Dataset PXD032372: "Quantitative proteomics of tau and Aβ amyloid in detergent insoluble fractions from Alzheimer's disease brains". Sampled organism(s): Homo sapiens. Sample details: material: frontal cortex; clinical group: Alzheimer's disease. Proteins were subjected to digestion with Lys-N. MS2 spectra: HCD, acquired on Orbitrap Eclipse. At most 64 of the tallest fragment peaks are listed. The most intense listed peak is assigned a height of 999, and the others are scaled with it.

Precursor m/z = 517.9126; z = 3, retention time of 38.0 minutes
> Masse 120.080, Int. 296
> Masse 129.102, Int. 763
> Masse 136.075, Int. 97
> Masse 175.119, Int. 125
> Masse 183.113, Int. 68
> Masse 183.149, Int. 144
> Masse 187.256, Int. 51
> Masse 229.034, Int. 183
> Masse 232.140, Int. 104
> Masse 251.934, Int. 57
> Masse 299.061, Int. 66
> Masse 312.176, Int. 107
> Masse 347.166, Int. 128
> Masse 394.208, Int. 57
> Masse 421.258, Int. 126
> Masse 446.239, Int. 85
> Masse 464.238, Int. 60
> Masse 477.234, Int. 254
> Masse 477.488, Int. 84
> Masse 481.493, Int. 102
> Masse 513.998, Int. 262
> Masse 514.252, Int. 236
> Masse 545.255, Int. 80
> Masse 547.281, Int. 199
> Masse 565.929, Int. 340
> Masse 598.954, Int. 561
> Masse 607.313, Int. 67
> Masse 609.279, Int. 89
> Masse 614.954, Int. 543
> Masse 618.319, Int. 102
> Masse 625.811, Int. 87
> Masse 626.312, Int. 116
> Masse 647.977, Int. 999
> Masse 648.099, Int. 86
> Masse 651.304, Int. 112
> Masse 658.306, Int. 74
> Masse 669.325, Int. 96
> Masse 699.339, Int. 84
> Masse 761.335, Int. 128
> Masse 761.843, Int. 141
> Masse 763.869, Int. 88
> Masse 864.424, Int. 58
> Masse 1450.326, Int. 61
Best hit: KVGEGFEEETVDGR [90%]
Mass error: -3.4 ppm | Intensity explained: 15% | Taxon: Homo sapiens | Observed mass: 1550.716 Da | Residues the ladder does not order: K1-F6
Peak assignments: 120.080: Imm-F; 175.119: y1; 232.140: y2; 347.166: y3; 446.239: y4; 547.281: y5; 618.319: b6; 658.306: y6-H2O